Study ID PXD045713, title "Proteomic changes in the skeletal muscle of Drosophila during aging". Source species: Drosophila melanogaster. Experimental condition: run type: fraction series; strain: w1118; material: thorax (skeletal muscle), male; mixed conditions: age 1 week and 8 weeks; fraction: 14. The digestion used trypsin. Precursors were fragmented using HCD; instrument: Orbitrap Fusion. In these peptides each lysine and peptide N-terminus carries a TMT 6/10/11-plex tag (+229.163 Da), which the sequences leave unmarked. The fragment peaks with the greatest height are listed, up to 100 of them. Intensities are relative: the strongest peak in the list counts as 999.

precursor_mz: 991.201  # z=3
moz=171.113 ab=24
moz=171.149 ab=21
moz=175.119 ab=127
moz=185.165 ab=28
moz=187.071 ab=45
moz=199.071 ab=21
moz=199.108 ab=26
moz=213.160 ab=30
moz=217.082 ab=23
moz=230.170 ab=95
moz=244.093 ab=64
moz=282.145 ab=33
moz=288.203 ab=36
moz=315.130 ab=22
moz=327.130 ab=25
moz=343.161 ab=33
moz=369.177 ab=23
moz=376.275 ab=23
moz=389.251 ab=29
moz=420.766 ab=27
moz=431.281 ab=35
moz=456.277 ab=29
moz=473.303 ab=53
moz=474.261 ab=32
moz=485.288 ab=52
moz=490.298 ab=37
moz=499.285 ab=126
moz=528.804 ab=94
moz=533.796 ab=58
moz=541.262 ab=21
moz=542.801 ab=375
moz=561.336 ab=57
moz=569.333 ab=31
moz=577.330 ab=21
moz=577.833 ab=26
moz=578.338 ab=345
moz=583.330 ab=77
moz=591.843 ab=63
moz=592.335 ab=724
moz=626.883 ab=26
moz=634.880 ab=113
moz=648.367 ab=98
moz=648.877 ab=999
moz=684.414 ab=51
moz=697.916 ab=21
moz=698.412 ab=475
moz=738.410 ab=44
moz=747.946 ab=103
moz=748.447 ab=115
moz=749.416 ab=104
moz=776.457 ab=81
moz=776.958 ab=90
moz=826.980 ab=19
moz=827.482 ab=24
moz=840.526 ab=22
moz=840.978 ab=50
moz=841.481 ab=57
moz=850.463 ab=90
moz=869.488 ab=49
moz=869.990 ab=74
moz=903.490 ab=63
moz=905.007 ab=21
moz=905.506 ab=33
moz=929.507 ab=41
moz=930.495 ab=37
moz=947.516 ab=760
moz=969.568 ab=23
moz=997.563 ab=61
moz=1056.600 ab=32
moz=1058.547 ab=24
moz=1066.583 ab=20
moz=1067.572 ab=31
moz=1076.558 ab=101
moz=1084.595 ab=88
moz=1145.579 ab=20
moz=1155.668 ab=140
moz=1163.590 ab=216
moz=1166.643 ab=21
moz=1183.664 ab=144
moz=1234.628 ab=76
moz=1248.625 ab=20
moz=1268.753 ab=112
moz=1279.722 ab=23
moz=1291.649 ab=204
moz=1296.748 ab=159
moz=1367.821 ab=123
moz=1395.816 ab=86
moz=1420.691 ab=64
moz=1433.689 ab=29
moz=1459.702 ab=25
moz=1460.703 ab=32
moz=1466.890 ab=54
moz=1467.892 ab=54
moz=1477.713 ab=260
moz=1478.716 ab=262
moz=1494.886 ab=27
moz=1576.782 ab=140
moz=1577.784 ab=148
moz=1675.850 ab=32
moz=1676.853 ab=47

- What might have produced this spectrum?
  SRPGQLESVLVVGEGASEPTTSATTLR (almost certain)

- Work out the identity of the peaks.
  171.11 = PT-CO internal, 175.12 = y1, 185.17 = VL-CO internal, 187.07 = GE internal, 199.07 = ES-H2O internal, 199.11 = PT internal, 213.16 = VL internal, 217.08 = ES internal, 230.17 = tag ion, 244.09 = GEG internal, 288.20 = y2, 315.13 = GEGA internal, 343.16 = VGEG internal, 389.25 = y3, 456.28 = b2-NH3, 473.30 = b2, 474.26 = y9^2+, 490.30 = y4, 499.29 = b7^2+, 533.80 = b8-H2O^2+, 542.80 = b8^2+, 561.34 = y5, 583.33 = b9-H2O^2+, 592.34 = b9^2+, 648.37 = y6, 648.88 = b10^2+, 698.41 = b11^2+, 738.41 = b5-NH3, 747.95 = b12^2+, 748.45 = b12^2+ 13C, 749.42 = y7, 776.46 = b13^2+, 776.96 = b13^2+ 13C, 840.98 = b14^2+, 841.48 = b14^2+ 13C, 850.46 = y8, 869.49 = b15^2+, 869.99 = b15^2+ 13C, 905.01 = b16^2+, 905.51 = b16^2+ 13C, 929.51 = y9-H2O, 930.50 = y9-NH3, 947.52 = y9, 969.57 = a7, 997.56 = b7, 1056.60 = a8, 1058.55 = y10-H2O, 1066.58 = b8-H2O, 1067.57 = b8-NH3, 1076.56 = y10, 1084.60 = b8, 1145.58 = y11-H2O, 1155.67 = a9, 1163.59 = y11, 1166.64 = b9-NH3, 1183.66 = b9, 1234.63 = y12, 1268.75 = a10, 1279.72 = b10-NH3, 1291.65 = y13, 1296.75 = b10, 1367.82 = a11, 1395.82 = b11, 1420.69 = y14, 1459.70 = y15-H2O, 1460.70 = y15-H2O 13C, 1466.89 = a12, 1467.89 = a12 13C, 1477.71 = y15, 1478.72 = y15 13C, 1494.89 = b12, 1576.78 = y16, 1577.78 = y16 13C, 1675.85 = y17, 1676.85 = y17 13C

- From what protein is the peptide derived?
  choline-phosphate cytidylyltransferase (Pcyt1, Q7K4C7), residues 72 to 98.

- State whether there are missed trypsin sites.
  No, none.

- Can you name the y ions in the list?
  y1, y2, y3, y4, y5, y6, y7, y8, y9, y10, y11, y12, y13, y14, y15, y16 and y17.